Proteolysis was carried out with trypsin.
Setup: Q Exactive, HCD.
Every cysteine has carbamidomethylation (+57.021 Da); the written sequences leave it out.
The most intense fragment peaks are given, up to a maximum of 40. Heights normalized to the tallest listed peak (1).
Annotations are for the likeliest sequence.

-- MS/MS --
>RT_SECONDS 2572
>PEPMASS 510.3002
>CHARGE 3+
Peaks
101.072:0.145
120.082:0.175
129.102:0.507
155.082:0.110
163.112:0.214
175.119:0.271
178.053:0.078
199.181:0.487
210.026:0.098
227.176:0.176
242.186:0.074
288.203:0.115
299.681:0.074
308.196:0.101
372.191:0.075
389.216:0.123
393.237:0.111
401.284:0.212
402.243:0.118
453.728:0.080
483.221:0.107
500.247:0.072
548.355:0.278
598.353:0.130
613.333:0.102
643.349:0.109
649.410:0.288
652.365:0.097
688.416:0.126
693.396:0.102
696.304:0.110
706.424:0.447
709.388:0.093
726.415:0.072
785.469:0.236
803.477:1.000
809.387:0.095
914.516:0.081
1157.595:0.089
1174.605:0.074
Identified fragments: 803.477 = y7; 199.181 = a2; 706.424 = y6; 649.410 = y5; 548.355 = y4; 175.119 = y1; 785.469 = y7-H2O; 401.284 = y3; 227.176 = b2; 120.082 = imm F; 101.072 = imm Q; 598.353 = b5; 688.416 = y6-H2O; 402.243 = y7 2+; 288.203 = y2; 393.237 = y7-H2O 2+; 155.082 = int PG; 643.349 = y11-NH3 2+; 709.388 = b6-NH3; 1157.595 = y10-NH3; 914.516 = y8-NH3; 372.191 = int KDQ; 242.186 = int LK; 299.681 = b5 2+; 726.415 = b6; 500.247 = int KDQQ
Top hit: LLKDQQPGTFLLR (prob. 0.99)
PTMs: none
Elemental formula: C70H117N19O19
Calculated monoisotopic mass: 1527.8773 Da
Error: +1.0 ppm
Intensity explained: 73%
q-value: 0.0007
From protein: Signal transducer and activator of transcription 1-alpha/beta (STAT1, P42224)
Protein positions: 590-602
Observed mass: 1527.879 Da